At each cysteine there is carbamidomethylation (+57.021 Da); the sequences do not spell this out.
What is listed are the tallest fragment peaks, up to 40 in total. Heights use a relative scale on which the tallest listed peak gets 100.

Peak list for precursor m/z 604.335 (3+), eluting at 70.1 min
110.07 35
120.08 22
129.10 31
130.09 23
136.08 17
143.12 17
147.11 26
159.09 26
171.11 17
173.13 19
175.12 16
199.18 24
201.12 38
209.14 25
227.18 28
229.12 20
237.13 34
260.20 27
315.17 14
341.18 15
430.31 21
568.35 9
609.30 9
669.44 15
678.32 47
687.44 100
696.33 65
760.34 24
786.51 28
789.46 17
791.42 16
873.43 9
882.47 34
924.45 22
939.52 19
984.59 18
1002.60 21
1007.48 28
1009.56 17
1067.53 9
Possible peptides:
1) HVLDSGSIDTVGTVGILK 99%
Modified residues: none
Monoisotopic mass: 1809.9836 Da
Species: Solanum lycopersicum
Matched peaks:
- imm H, 110.07
- y1-H2O, 129.10
- y1-NH3, 130.09
- GI-CO internal, 143.12
- y1, 147.11
- GI internal, 171.11
- SI-CO internal, 173.13
- IL-CO internal, 199.18
- SI internal, 201.12
- a2, 209.14
- IL internal, 227.18
- LD internal, 229.12
- b2, 237.13
- y2, 260.20
- GTVG internal, 315.17
- y4, 430.31
- b6, 609.30
- y7-H2O, 669.44
- b7-H2O, 678.32
- y7, 687.44
- b7, 696.33
- y8, 786.51
- b8-H2O, 791.42
- b9, 924.45
- y10-H2O, 984.59
- y10, 1002.60
- b10-H2O, 1007.48

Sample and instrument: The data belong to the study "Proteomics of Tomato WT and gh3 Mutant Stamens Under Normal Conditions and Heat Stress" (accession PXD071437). The origin of the sample is Solanum lycopersicum. Sample conditions: strain: Micro-Tom; material: stamens from 10 mm floral buds. Proteolysis: trypsin. Note that the instrument was Q Exactive.